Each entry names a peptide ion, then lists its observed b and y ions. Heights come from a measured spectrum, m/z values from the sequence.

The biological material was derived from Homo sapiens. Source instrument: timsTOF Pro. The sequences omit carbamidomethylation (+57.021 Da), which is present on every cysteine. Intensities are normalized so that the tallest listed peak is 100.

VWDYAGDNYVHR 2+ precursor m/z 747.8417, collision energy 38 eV
286.155	44	b2
312.178	44	y2
401.182	100	b3
411.246	23	y3
564.245	43	b4
574.310	37	y4
635.282	21	b5
688.353	69	y5
692.304	4	b6
803.379	58	y6
807.331	4	b7
860.401	83	y7
931.438	56	y8
1084.437	36	b9
1094.501	32	y9
1183.505	24	b10
1209.528	25	y10
1395.608	17	y11

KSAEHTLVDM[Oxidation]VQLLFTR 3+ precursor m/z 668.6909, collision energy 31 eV
423.235	48	y3
491.254	63	b9^2
536.319	43	y4
553.273	100	b5
564.771	67	b10^2
649.403	64	y5
654.321	45	b6
675.876	41	y11^2
678.335	20	b12^2
734.877	38	b13^2
767.405	52	b7
777.462	36	y6
876.530	56	y7
981.500	36	b9
1138.593	10	y9
1237.661	23	y10

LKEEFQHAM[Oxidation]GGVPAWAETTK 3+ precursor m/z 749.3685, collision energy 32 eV
371.229	51	b3
452.232	74	y8^2
456.732	100	b7^2
478.251	52	y4
500.271	29	b4
549.288	30	y5
565.769	91	b9^2
672.324	58	b12^2
735.367	10	y6
873.917	47	y16^2
884.927	50	b16^2
903.457	49	y8
949.449	79	b17^2
999.973	77	b18^2
1002.960	10	y18^2
1116.568	27	y11

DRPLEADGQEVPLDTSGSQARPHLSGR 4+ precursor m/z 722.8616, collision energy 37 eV
272.135	17	b2
306.161	27	b5^2
341.680	23	b6^2
399.193	33	b7^2
427.704	14	b8^2
432.257	21	y4
447.257	19	y8^2
482.272	37	b4
491.733	10	b9^2
511.286	7	y9^2
556.254	40	b10^2
569.315	7	y5
583.313	31	y11^2
605.789	3	b11^2
611.315	77	b5
626.829	19	y12^2
666.368	73	y6
677.353	59	y13^2
682.352	14	b6
710.857	22	b13^2
734.866	45	y14^2
791.408	24	y15^2
797.379	30	b7
839.935	100	y16^2
854.400	13	b8
889.469	18	y17^2
893.506	13	y8
953.990	29	y18^2
982.459	17	b9
1111.501	68	b10
1210.570	12	b11

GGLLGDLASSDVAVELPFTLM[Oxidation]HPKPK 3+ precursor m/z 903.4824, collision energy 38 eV
228.134	100	b3
372.261	27	y3
469.313	69	y4
513.267	62	b6
626.351	57	b7
697.388	47	b8
871.452	79	b10
963.014	69	y17^2
1006.530	75	y18^2
1042.048	54	y19^2
1098.590	58	y20^2
1114.608	43	y9
1156.104	58	y21^2
1156.584	52	b13
1184.615	47	y22^2
1211.661	62	y10
1241.156	100	y23^2

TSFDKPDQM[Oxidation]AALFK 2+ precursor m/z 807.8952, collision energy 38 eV
294.181	31	y2
336.155	43	b3
407.265	41	y3
451.182	46	b4
478.302	65	y4
549.340	35	y5
579.277	53	b5
676.330	44	b6
696.375	21	y6
791.357	48	b7
824.433	50	y7
919.416	34	b8
1036.513	100	y9
1066.451	26	b9
1137.488	18	b10
1164.608	8	y10
1208.525	35	b11
1321.609	24	b12
1468.678	37	b13